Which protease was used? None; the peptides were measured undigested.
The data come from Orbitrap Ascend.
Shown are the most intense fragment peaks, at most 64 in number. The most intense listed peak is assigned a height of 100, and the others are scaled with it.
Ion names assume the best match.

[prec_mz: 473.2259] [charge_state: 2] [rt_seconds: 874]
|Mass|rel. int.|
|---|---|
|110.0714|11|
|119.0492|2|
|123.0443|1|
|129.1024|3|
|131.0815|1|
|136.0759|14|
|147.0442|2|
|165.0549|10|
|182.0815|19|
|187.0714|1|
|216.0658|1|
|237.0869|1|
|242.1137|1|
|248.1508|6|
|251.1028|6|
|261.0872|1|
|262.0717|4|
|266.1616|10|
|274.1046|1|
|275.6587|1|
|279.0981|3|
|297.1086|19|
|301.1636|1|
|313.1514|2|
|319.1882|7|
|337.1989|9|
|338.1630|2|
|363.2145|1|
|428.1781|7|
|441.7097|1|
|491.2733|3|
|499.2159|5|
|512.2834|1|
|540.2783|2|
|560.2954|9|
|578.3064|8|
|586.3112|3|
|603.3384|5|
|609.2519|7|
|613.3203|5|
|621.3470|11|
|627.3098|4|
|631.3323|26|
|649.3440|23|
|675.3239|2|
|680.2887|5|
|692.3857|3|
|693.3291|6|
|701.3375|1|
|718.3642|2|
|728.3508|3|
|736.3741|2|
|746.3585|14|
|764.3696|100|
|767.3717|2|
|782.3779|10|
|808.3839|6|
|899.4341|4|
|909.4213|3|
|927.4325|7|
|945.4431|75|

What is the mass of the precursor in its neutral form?
A neutral mass of 944.437 Da follows from (m/z − 1.00728) × 2.

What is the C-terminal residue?
Tyrosine, symbol Y.

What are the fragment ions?
764.3696 = b8; 945.4431 = prec; 631.3323 = b7-H2O; 649.3440 = b7; 182.0815 = y1; 297.1086 = y2; 136.0759 = Y immonium; 746.3585 = b8-H2O; 621.3470 = a7; 110.0714 = H immonium; 266.1616 = b2; 560.2954 = b6-H2O; 337.1989 = b3; 578.3064 = b6; 609.2519 = y6; 319.1882 = b3-H2O; 428.1781 = PGSAD internal; 808.3839 = y8; 248.1508 = b2-H2O; 680.2887 = y7; 279.0981 = y2-H2O; 491.2733 = b5; 313.1514 = APGS internal; 736.3741 = a8; 274.1046 = SAD internal; 187.0714 = AD internal; 242.1137 = PGS internal

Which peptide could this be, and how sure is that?
HKAPGSADY
Certainty: high, 99%

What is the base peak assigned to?
The m/z 764.3696 peak is b8, meaning the first 8 residues (HKAPGSAD), charge 1+.